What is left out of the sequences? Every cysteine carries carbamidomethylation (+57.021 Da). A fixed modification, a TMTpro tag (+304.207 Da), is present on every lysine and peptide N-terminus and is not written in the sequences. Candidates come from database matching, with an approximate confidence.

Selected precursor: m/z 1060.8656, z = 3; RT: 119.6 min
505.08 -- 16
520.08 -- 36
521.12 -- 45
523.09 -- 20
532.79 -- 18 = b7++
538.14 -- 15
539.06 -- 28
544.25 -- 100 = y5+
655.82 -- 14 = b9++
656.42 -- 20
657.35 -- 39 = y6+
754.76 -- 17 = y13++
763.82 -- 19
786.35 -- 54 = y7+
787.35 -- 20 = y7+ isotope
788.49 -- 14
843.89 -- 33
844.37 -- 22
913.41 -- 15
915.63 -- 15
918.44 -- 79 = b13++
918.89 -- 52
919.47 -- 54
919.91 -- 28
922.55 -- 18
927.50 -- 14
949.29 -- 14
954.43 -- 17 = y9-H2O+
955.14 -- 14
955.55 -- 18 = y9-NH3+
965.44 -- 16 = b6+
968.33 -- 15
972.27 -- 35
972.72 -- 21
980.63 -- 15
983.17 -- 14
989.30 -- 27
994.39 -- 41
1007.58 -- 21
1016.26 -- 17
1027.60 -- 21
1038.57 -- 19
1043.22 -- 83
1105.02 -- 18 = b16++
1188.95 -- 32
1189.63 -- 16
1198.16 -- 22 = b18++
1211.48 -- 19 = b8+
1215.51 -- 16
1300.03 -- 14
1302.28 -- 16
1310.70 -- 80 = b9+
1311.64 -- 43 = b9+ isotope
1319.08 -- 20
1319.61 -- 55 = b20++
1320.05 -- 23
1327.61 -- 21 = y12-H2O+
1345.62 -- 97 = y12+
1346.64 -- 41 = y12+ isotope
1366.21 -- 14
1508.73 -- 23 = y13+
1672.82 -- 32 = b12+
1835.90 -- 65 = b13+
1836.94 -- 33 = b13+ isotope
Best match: EIMASEVFVSFQYPEFSVELPNTGR
Reliability: highly likely, 90%
Calculated monoisotopic mass: 3179.5810 Da
Mass error: -1.9 ppm
Matched intensity: 49%
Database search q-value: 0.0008
Precursor neutral mass: 3179.575 Da
Order not fixed by the main ion series: E1-E6, S10-Q12, P14-F16, S17-V18, P21-R25

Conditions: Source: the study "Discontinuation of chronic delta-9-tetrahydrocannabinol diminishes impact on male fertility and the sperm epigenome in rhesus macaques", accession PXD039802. This sample is of Macaca mulatta origin. Conditions of this sample: run type: fraction series; material: seminal fluid; mixed conditions: pre-THC, moderate THC, heavy THC and post-discontinuation samples plus pooled reference. The sample was digested using trypsin. Measurements were performed with Orbitrap Fusion as the instrument. Fragment masses are of low resolution, good to about 0.5 m/z.